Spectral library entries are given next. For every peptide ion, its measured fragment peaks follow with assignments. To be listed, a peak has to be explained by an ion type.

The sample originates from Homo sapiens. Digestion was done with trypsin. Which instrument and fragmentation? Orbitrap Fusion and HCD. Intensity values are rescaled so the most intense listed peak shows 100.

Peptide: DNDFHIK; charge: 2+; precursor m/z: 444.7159
• 84.082, 21 [Imm-K-NH3]
• 86.097, 46 [Imm-L/I]
• 87.056, 9 [Imm-N]
• 88.040, 100 [a_1]
• 110.072, 38 [Imm-H]
• 120.082, 18 [Imm-F]
• 129.103, 24 [y_1-H2O]
• 130.087, 22 [y_1-NH3]
• 147.113, 45 [y_1]
• 202.083, 14 [a_2]
• 212.067, 13 [b_2-H2O]
• 213.051, 16 [b_2-NH3]
• 223.156, 7 [int HI-CO]
• 230.078, 27 [b_2]
• 242.188, 4 [y_2-H2O]
• 251.152, 13 [int HI]
• 260.198, 27 [y_2]
• 272.666, 4 [y_4(2+)]
• 285.136, 15 [int FH]
• 328.079, 6 [b_3-NH3]
• 330.181, 4 [y_5(2+)]
• 345.106, 12 [b_3]
• 378.689, 11 [y_6-NH3(2+)]
• 387.202, 8 [y_6(2+)]
• 397.257, 19 [y_3]
• 400.163, 30 [int DFH]
• 436.203, 15 [precursor-NH3(2+)]
• 513.249, 9 [int DFHI]
• 544.327, 28 [y_4]
• 601.240, 4 [a_5]
• 612.207, 8 [b_5-NH3]
• 629.233, 8 [b_5]
• 641.342, 4 [y_5-H2O]
• 659.354, 39 [y_5]
• 756.372, 5 [y_6-NH3]
• 773.396, 4 [y_6]
Assignment confidence: confident

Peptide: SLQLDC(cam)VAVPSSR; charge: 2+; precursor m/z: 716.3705
• 101.072, 27 [Imm-Q]
• 133.044, 2 [Imm-C(cam)]
• 173.129, 23 [a_2]
• 175.120, 8 [y_1]
• 197.129, 2 [int VP]
• 201.124, 15 [b_2]
• 214.156, 6 [int LQ-CO]
• 242.151, 7 [int LQ]
• 260.109, 2 [int C(cam)V]
• 262.153, 2 [y_2]
• 301.190, 2 [a_3]
• 311.174, 3 [b_3-H2O]
• 329.184, 21 [b_3]
• 331.147, 2 [int C(cam)VA]
• 349.186, 2 [y_3]
• 357.180, 7 [int QLD]
• 389.152, 2 [int LDC(cam)]
• 428.231, 2 [y_4-H2O]
• 429.211, 11 [y_4-NH3]
• 442.271, 5 [b_4]
• 446.238, 100 [y_4]
• 545.308, 21 [y_5]
• 557.302, 4 [b_5]
• 607.308, 12 [y_11-H2O(2+)]
• 616.346, 41 [y_6]
• 875.443, 29 [y_8]
• 887.443, 3 [b_8]
• 990.471, 48 [y_9]
• 1103.557, 36 [y_10]
• 1214.602, 4 [y_11-NH3]
• 1231.613, 6 [y_11]
Assignment confidence: confident

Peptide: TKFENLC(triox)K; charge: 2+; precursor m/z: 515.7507
• 74.061, 11 [a_1]
• 84.045, 15 [Imm-E-H2O]
• 84.082, 30 [Imm-K-NH3]
• 86.097, 25 [Imm-L/I]
• 101.108, 2 [Imm-K]
• 102.056, 5 [Imm-E]
• 120.081, 10 [Imm-F]
• 129.103, 100 [y_1-H2O]
• 130.087, 17 [y_1-NH3]
• 147.113, 37 [y_1]
• 200.141, 3 [int NL-CO]
• 212.140, 8 [b_2-H2O]
• 228.134, 3 [int NL]
• 230.151, 24 [b_2]
• 277.119, 4 [int FE]
• 280.098, 3 [y_2-H2O]
• 298.108, 50 [y_2]
• 359.208, 5 [b_3-H2O]
• 377.221, 8 [b_3]
• 391.162, 9 [int FEN]
• 411.193, 17 [y_3]
• 488.254, 3 [b_4-H2O]
• 504.247, 6 [int FENL]
• 506.264, 7 [b_4]
• 508.208, 6 [y_4-NH3]
• 525.236, 16 [y_4]
• 603.282, 3 [b_5-NH3]
• 636.263, 3 [y_5-H2O]
• 716.364, 3 [b_6-NH3]
• 733.393, 5 [b_6]
• 784.318, 3 [y_6-NH3]
• 801.349, 16 [y_6]
Assignment confidence: probable